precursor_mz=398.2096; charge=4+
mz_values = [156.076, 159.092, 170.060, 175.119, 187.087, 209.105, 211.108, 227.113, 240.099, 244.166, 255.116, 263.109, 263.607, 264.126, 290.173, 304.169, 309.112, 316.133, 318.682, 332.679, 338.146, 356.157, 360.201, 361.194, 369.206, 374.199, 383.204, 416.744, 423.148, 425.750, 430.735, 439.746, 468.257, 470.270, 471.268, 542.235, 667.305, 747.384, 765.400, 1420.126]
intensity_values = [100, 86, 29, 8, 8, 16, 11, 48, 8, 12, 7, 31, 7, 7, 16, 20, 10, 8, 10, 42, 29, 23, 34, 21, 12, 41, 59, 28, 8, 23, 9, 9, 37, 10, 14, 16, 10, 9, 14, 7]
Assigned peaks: 156.076 -> y1 +H, 227.113 -> y2 +A, 356.157 -> y3 +E, 542.235 -> y4 +W, 470.270 -> b4, 304.169 -> b5^2 +H, 332.679 -> b6^2 +G, 765.400 -> b7 +T, 383.204 -> b7^2, 439.746 -> b8^2 +I, 468.257 -> b9^2 +G, 209.105 -> y2-18, 338.146 -> y3-18, 747.384 -> b7-18, 374.199 -> b7-18^2, 159.092 -> W immonium
Proposed peptides: {"LRAEHGTIGLWEAH": 0.99}
Modified residues: none
Molecular formula: C71H108N22O20
Theoretical neutral mass: 1588.8110 Da
Matched intensity: 62%
Bonds covered: 10 of 13
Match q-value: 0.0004
From protein: N-Formylglutamate amidohydrolase (hutG1, Q1LJF3)
Location: 142-155

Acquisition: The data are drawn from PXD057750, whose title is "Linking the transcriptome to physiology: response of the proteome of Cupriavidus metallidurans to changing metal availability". The sample is from Cupriavidus metallidurans CH34. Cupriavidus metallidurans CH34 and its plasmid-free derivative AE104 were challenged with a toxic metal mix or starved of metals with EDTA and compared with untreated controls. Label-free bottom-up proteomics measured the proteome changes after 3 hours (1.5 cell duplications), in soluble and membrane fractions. Recorded for this sample: medium: Tris-buffered mineral salt medium with sodium gluconate. Enzyme: trypsin. Instrument used: Orbitrap Exploris 480. Fragmentation used: HCD.